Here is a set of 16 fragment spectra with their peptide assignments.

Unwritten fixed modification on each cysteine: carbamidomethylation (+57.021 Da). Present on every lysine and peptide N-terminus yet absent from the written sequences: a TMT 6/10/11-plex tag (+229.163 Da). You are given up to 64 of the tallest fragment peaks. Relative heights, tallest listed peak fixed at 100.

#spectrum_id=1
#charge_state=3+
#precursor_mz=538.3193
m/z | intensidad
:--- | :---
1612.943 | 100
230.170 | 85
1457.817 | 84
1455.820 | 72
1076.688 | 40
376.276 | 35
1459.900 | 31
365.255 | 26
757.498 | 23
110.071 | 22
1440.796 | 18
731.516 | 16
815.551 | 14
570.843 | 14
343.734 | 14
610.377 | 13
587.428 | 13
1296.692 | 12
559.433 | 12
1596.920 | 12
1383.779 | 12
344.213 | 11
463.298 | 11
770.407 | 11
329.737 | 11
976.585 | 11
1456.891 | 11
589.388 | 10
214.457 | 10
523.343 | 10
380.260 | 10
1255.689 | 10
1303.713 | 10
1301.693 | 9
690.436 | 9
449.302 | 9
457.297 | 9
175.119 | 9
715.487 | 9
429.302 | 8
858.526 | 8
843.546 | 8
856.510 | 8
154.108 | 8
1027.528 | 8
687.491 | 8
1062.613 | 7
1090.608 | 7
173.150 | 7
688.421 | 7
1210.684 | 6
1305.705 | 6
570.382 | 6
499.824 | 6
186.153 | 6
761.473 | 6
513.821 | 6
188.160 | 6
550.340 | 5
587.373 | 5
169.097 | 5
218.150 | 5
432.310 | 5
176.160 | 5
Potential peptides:
1. KQQCSFK [90%]
Organism: Homo sapiens
Explained peaks: 230.170 (tag ion); 376.276 (y1); 523.343 (y2); 559.433 (a1); 587.428 (b1); 610.377 (y3); 687.491 (a2); 715.487 (b2); 770.407 (y4); 815.551 (a3); 843.546 (b3); 1062.613 (a5); 1090.608 (b5); 1612.943 (parent)

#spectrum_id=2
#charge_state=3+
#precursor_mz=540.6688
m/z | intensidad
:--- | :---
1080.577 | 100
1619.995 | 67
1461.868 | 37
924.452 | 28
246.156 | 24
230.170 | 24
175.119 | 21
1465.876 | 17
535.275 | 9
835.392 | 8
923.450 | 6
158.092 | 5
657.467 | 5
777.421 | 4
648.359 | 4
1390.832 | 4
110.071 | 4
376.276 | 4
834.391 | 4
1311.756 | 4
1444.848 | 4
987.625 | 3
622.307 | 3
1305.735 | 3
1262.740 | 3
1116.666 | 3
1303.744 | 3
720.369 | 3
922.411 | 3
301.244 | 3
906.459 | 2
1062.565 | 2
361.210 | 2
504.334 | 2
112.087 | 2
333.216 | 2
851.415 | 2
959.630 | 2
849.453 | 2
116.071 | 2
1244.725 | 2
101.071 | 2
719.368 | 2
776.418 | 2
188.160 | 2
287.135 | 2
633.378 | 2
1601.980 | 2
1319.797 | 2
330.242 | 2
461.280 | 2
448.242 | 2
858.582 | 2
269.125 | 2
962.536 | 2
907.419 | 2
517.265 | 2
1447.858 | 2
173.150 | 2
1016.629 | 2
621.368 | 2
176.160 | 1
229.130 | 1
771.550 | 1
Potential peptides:
1. AKLSEEQK [90%]
Organism: Homo sapiens
Explained peaks: 101.071 (immonium Q); 230.170 (tag ion); 376.276 (y1); 504.334 (y2); 633.378 (y3); 771.550 (b3); 849.453 (y5); 858.582 (b4); 959.630 (a5); 962.536 (y6); 987.625 (b5); 1116.666 (b6); 1244.725 (b7); 1319.797 (y7); 1619.995 (parent)

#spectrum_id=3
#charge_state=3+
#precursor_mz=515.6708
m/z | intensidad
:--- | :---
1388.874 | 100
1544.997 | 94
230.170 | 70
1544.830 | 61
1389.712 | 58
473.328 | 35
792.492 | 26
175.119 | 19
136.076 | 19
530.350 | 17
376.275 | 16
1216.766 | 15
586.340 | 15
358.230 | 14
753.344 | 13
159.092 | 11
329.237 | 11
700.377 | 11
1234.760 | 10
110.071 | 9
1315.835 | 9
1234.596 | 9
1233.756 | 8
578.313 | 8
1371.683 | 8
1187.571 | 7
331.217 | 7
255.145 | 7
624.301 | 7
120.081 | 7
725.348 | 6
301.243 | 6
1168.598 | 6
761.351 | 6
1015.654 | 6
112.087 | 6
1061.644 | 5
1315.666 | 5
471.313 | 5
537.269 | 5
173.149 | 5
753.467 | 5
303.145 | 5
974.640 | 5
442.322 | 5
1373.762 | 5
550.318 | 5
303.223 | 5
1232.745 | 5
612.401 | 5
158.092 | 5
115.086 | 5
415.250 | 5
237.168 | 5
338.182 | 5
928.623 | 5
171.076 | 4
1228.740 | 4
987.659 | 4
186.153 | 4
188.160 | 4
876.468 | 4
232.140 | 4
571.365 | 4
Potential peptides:
1. VLEKSPGK [85%]
2. VLEKSGPK [5%]
The peaks leave doubt about the order of one residue pair.
Organism: Homo sapiens
Explained peaks for the first candidate: 230.170 (tag ion); 301.243 (a1); 329.237 (b1); 376.275 (y1); 442.322 (b2); 530.350 (y3); 571.365 (b3); 928.623 (b4); 974.640 (y5); 987.659 (a5); 1015.654 (b5); 1216.766 (y7); 1544.997 (parent)

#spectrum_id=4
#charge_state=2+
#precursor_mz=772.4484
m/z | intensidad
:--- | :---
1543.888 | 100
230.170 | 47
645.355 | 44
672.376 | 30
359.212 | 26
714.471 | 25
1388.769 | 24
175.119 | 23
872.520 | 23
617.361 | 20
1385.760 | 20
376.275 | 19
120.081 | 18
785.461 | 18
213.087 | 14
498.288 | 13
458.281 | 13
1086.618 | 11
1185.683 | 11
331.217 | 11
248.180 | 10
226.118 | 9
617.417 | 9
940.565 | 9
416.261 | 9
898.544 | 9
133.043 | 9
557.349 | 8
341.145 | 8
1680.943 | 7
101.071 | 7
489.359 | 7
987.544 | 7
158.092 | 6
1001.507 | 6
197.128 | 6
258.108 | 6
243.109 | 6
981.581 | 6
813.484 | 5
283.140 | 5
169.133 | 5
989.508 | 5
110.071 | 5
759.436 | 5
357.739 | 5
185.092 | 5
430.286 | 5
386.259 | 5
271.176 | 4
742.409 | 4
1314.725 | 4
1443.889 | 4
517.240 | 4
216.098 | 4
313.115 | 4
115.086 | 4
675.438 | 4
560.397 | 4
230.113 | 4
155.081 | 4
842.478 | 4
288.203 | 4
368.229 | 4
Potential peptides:
1. EVVDILTEQLR [99%]
Organism: Homo sapiens
Explained peaks: 101.071 (immonium Q); 158.092 (y1-NH3); 175.119 (y1); 230.170 (tag ion); 271.176 (y2-NH3); 288.203 (y2); 331.217 (a1); 359.212 (b1); 416.261 (y3); 430.286 (a2); 458.281 (b2); 557.349 (b3); 672.376 (b4); 742.409 (y6-NH3); 759.436 (y6); 785.461 (b5); 872.520 (y7); 898.544 (b6); 981.581 (b7-H2O); 987.544 (y8); 1086.618 (y9); 1185.683 (y10); 1543.888 (parent)

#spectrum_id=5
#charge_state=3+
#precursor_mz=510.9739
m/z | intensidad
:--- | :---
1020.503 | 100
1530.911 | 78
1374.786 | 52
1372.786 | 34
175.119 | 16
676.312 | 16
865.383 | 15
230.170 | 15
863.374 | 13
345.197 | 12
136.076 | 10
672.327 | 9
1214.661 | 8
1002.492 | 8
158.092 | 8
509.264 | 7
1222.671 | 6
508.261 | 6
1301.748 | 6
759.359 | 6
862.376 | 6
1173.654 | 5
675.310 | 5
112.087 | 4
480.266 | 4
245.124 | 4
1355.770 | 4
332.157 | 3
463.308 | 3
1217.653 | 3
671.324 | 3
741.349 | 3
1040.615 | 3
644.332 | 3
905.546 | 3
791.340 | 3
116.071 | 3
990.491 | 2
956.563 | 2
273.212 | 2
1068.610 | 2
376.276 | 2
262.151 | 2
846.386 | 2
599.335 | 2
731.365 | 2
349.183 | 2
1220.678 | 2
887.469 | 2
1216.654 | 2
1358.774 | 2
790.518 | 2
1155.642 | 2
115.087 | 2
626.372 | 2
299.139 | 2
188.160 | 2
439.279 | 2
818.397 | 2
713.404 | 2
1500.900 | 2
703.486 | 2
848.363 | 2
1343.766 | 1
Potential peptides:
1. GKSSSYSK [90%]
Organism: Homo sapiens
Explained peaks: 136.076 (immonium Y); 230.170 (tag ion); 376.276 (y1); 463.308 (y2); 626.372 (y3); 703.486 (a3); 713.404 (y4); 887.469 (y6); 905.546 (b5); 1040.615 (a6); 1068.610 (b6); 1155.642 (b7); 1530.911 (parent)

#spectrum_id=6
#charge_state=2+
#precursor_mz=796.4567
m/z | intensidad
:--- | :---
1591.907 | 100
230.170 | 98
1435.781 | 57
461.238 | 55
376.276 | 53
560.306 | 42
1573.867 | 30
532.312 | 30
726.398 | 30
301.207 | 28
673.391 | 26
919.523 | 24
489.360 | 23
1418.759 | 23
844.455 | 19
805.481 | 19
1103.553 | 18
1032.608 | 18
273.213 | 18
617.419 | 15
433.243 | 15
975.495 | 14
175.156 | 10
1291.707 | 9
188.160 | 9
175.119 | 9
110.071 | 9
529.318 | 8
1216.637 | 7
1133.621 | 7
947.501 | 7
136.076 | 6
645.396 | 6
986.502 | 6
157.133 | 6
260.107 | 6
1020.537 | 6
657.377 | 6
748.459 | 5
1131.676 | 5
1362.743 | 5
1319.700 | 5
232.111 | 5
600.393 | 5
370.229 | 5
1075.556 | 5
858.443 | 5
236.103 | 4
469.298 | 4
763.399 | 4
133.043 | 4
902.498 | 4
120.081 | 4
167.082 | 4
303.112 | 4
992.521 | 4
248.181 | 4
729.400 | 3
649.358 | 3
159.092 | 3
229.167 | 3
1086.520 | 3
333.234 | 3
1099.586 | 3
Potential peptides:
1. ACVINGMQLK [99%]
Organism: Homo sapiens
Explained peaks: 133.043 (immonium C(cam)); 230.170 (tag ion); 232.111 (int. CV-CO); 260.107 (int. CV); 273.213 (a1); 301.207 (b1); 303.112 (int. NGM); 376.276 (y1); 433.243 (a2); 461.238 (b2); 489.360 (y2); 532.312 (a3); 560.306 (b3); 600.393 (y3-NH3); 617.419 (y3); 645.396 (a4); 673.391 (b4); 748.459 (y4); 805.481 (y5); 844.455 (b6); 902.498 (y6-NH3); 919.523 (y6); 947.501 (a7); 975.495 (b7); 1032.608 (y7); 1075.556 (a8); 1086.520 (b8-NH3); 1103.553 (b8); 1131.676 (y8); 1216.637 (b9); 1291.707 (y9); 1591.907 (parent)

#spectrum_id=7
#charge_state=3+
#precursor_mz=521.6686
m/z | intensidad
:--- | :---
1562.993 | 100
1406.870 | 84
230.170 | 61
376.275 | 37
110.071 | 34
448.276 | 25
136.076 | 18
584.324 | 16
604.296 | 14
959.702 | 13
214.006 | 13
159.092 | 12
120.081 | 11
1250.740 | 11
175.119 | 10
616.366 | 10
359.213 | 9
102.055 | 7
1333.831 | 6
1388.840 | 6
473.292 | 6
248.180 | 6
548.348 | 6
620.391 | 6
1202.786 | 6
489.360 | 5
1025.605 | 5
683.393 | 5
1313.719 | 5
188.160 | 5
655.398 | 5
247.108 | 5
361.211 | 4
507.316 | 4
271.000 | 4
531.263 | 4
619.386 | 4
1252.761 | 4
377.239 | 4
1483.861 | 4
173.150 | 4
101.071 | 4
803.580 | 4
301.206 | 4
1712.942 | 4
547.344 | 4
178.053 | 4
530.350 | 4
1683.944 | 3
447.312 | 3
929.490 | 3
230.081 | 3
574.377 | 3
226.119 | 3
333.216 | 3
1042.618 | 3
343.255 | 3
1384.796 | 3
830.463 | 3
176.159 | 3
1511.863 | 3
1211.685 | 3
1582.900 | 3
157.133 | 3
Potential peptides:
1. MQDLLKK [90%]
Organism: Homo sapiens
Explained peaks: 101.071 (immonium Q); 230.170 (tag ion); 333.216 (a1); 361.211 (b1); 376.275 (y1); 604.296 (b3); 830.463 (b5); 959.702 (y4); 1202.786 (y6); 1562.993 (parent)

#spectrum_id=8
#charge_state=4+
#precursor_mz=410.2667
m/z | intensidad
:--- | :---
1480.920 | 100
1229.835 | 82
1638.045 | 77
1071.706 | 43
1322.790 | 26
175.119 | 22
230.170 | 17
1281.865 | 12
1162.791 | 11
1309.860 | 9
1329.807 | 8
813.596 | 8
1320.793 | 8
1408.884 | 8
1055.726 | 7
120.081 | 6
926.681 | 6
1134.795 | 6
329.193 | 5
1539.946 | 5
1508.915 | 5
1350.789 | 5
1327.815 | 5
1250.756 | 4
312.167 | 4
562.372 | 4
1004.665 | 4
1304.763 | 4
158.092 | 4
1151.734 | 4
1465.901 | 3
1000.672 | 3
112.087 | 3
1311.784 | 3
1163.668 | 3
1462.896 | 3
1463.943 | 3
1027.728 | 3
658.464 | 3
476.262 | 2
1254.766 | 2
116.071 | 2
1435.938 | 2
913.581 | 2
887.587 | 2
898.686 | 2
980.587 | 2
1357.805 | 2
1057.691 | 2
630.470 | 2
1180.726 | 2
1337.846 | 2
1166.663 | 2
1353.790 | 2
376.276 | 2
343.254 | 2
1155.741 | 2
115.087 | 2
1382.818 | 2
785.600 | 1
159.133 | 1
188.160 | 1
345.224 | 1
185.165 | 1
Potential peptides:
1. AKFKFPGR [90%]
Explained peaks: 112.087 (immonium R-NH3); 120.081 (immonium F); 158.092 (y1-NH3); 175.119 (y1); 230.170 (tag ion); 312.167 (y3-NH3); 329.193 (y3); 476.262 (y4); 630.470 (a2); 658.464 (b2); 980.587 (y6); 1134.795 (a4); 1162.791 (b4); 1281.865 (a5); 1309.860 (b5); 1337.846 (y7); 1435.938 (a7); 1463.943 (b7); 1638.045 (parent)

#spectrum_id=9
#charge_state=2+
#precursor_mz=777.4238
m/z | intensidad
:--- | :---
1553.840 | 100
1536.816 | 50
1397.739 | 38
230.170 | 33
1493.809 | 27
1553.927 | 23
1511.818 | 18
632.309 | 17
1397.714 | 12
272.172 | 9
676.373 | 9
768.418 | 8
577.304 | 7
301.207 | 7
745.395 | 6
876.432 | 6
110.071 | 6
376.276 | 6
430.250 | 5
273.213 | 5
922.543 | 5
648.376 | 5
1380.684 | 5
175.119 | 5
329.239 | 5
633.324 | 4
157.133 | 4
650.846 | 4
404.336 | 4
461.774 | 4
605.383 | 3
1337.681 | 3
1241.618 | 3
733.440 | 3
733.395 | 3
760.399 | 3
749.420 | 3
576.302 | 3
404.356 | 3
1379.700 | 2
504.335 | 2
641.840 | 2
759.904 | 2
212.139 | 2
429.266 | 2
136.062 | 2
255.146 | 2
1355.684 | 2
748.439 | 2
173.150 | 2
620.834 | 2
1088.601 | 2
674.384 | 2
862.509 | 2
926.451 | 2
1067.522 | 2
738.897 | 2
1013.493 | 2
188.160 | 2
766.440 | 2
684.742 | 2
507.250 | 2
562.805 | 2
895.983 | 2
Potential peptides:
1. AESDIMHLRPR [99%]
Organism: Homo sapiens
Explained peaks: 110.071 (immonium H); 175.119 (y1); 230.170 (tag ion); 255.146 (y2-NH3); 272.172 (y2); 273.213 (a1); 301.207 (b1); 430.250 (b2); 461.774 (y7^2); 507.250 (b7^2); 562.805 (y9^2); 632.309 (b4); 633.324 (b9-NH3^2); 641.840 (b9^2); 745.395 (b5); 768.418 (parent-H2O^2); 876.432 (b6); 922.543 (y7); 1013.493 (b7); 1553.840 (parent)

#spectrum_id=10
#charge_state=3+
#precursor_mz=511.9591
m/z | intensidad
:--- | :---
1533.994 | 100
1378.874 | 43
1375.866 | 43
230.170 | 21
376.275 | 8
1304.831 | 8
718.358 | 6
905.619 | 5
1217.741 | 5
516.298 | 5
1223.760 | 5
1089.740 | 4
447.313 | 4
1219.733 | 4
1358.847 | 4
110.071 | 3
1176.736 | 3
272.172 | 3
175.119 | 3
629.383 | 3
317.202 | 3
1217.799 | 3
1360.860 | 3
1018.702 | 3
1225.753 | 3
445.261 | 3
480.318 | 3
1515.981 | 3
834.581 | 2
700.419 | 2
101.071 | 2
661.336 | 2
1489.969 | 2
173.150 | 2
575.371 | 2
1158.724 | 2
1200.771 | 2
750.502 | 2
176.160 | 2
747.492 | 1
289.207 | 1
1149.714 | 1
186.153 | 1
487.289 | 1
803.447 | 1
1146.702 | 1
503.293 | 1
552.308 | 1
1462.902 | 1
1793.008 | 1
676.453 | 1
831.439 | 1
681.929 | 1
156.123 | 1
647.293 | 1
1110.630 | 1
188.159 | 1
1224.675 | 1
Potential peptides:
1. TQSDGIQQAK [90%]
Organism: Homo sapiens
Explained peaks: 101.071 (immonium Q); 230.170 (tag ion); 376.275 (y1); 447.313 (y2); 575.371 (y3); 661.336 (b4); 718.358 (b5); 803.447 (a6); 831.439 (b6)

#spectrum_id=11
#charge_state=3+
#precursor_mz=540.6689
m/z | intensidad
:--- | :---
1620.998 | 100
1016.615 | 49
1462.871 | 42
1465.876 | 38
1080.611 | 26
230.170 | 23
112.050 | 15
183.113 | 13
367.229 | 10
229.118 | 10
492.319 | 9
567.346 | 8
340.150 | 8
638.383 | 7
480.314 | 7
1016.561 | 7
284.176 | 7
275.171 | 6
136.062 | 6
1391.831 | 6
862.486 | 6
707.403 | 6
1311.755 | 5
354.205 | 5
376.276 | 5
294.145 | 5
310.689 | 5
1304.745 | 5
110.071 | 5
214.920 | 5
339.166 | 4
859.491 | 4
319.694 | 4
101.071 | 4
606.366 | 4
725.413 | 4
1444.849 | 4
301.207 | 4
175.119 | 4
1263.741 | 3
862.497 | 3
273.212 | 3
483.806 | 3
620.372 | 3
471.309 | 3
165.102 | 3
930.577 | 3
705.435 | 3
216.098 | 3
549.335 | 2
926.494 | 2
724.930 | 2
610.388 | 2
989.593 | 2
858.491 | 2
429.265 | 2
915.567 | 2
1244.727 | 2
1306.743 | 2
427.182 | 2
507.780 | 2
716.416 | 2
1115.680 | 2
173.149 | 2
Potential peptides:
1. AQEKVTEK [90%]
Organism: Homo sapiens
Explained peaks: 101.071 (immonium Q); 230.170 (tag ion); 273.212 (a1); 301.207 (b1); 376.276 (y1); 429.265 (b2); 549.335 (b6-H2O^2); 606.366 (y3); 705.435 (y4); 915.567 (b4); 1115.680 (b6); 1244.727 (b7)

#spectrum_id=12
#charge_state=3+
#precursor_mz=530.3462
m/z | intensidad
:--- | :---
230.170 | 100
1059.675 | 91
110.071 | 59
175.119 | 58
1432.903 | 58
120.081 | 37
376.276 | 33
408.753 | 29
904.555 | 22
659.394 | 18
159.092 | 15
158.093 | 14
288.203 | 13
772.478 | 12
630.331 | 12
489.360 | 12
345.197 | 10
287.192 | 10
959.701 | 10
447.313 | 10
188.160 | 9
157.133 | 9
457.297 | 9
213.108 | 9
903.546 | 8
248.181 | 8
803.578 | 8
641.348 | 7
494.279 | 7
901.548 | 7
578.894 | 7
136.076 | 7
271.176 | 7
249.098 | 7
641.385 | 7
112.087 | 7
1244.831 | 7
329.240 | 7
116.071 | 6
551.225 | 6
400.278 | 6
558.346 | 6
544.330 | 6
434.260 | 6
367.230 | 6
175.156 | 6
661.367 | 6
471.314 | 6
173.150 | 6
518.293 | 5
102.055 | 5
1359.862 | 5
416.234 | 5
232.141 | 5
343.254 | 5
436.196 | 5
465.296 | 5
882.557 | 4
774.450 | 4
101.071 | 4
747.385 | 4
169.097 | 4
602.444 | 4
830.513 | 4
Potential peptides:
1. DAVDKLLK [90%]
Organism: Homo sapiens
Explained peaks: 230.170 (tag ion); 345.197 (b1); 376.276 (y1); 416.234 (b2); 489.360 (y2); 578.894 (y6-NH3^2); 602.444 (y3); 630.331 (b4); 959.701 (y4); 1244.831 (y7)

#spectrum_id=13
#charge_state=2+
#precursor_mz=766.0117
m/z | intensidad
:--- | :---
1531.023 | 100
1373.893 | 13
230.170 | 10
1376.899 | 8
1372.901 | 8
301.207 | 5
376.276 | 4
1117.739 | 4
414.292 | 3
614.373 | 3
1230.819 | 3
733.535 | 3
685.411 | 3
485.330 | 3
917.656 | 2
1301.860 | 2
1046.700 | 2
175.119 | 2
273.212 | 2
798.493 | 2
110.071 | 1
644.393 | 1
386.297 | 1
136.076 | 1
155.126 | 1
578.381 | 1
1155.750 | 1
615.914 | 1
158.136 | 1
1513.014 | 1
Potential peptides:
1. AIAEAIKK [99%]
Organism: Homo sapiens
Explained peaks: 230.170 (tag ion); 273.212 (a1); 301.207 (b1); 376.276 (y1); 386.297 (a2); 414.292 (b2); 485.330 (b3); 578.381 (b7^2); 614.373 (b4); 615.914 (y7^2); 685.411 (b5); 733.535 (y2); 798.493 (b6); 917.656 (y4); 1046.700 (y5); 1117.739 (y6); 1155.750 (b7); 1230.819 (y7); 1531.023 (parent)

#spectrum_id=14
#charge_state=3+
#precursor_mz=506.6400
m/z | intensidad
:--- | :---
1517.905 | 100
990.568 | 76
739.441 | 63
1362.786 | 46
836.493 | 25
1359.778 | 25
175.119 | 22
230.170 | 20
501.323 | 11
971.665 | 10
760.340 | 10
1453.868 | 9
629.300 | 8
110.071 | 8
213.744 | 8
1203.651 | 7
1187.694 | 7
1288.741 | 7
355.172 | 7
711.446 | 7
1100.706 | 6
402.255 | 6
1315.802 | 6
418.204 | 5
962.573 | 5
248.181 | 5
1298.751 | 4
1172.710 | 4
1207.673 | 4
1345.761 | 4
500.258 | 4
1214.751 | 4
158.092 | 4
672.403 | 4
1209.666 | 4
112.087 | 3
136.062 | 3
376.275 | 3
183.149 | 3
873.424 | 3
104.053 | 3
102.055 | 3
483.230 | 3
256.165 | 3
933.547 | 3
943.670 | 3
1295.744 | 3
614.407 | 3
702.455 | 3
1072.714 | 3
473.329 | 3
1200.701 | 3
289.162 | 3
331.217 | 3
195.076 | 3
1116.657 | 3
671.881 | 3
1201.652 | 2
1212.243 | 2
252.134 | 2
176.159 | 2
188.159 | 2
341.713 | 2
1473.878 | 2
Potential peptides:
1. TAVIKENER [90%]
Organism: Homo sapiens
Explained peaks: 102.055 (immonium E); 112.087 (immonium R-NH3); 158.092 (y1-NH3); 175.119 (y1); 230.170 (tag ion); 331.217 (b1); 402.255 (b2); 418.204 (y3); 473.329 (a3); 501.323 (b3); 614.407 (b4); 672.403 (b8^2); 943.670 (a5); 971.665 (b5); 1072.714 (a6); 1100.706 (b6); 1116.657 (y7); 1187.694 (y8); 1214.751 (b7); 1517.905 (parent)

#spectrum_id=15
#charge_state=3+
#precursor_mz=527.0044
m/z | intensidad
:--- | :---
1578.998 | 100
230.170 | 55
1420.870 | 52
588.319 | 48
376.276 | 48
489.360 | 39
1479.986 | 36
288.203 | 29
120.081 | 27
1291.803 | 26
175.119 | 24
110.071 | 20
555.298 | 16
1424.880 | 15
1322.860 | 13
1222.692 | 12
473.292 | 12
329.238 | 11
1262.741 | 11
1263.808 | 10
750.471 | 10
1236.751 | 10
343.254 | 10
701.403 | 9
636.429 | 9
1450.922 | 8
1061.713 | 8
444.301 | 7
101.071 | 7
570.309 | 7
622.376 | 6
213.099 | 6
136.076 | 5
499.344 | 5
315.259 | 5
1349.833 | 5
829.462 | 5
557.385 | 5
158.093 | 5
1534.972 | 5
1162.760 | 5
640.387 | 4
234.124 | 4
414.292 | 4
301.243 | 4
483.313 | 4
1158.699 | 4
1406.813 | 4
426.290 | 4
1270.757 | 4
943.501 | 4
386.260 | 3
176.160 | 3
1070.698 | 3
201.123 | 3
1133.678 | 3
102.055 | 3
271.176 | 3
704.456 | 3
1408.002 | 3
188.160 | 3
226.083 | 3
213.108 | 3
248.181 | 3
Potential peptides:
1. LTIFKTELR [99%]
Organism: Homo sapiens
Explained peaks: 102.055 (immonium E); 120.081 (immonium F); 158.093 (y1-NH3); 175.119 (y1); 230.170 (tag ion); 271.176 (y2-NH3); 288.203 (y2); 315.259 (a1); 343.254 (b1); 426.290 (b2-H2O); 444.301 (b2); 557.385 (b3); 704.456 (b4); 1061.713 (b5); 1162.760 (b6); 1236.751 (y8); 1263.808 (a7); 1291.803 (b7); 1578.998 (parent)

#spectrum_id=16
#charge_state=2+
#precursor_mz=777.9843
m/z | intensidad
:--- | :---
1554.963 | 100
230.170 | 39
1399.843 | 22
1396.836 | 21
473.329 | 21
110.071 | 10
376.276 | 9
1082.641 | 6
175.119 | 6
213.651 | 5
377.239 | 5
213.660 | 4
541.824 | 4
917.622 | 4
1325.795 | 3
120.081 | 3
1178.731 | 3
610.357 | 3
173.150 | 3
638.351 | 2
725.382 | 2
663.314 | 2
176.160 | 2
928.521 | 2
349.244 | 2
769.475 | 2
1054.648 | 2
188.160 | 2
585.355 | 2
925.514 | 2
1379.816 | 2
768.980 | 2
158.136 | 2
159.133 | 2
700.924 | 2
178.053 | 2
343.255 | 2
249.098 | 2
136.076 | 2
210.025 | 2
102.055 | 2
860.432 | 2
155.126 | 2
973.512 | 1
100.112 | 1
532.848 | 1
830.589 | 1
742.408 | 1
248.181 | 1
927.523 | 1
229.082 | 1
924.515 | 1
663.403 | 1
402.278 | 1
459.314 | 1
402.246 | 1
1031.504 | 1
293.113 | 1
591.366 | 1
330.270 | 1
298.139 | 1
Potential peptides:
1. FNFSKPK [99%]
Organism: Homo sapiens
Explained peaks: 120.081 (immonium F); 230.170 (tag ion); 349.244 (a1); 376.276 (y1); 377.239 (b1); 459.314 (y4^2); 473.329 (y2); 532.848 (y5^2); 541.824 (b5^2); 610.357 (a3); 638.351 (b3); 725.382 (b4); 768.980 (parent-H2O^2); 769.475 (parent-NH3^2); 830.589 (y3); 917.622 (y4); 1054.648 (a5); 1082.641 (b5); 1178.731 (y6); 1554.963 (parent)

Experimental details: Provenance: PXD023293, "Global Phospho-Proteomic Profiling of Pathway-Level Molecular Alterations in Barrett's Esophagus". The analysed material came from Homo sapiens. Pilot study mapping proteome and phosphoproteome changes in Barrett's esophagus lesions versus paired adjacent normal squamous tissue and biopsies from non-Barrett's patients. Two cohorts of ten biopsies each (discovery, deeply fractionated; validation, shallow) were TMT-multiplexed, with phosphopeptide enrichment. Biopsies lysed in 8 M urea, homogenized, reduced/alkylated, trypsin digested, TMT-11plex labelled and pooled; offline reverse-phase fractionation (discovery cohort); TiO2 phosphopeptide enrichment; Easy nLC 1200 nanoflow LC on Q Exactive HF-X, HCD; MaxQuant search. Proteolytic enzyme: trypsin. Measured on Q Exactive HF-X. These are deconvoluted peaks, so an ion of higher charge, the precursor included, can appear at its 1+ m/z.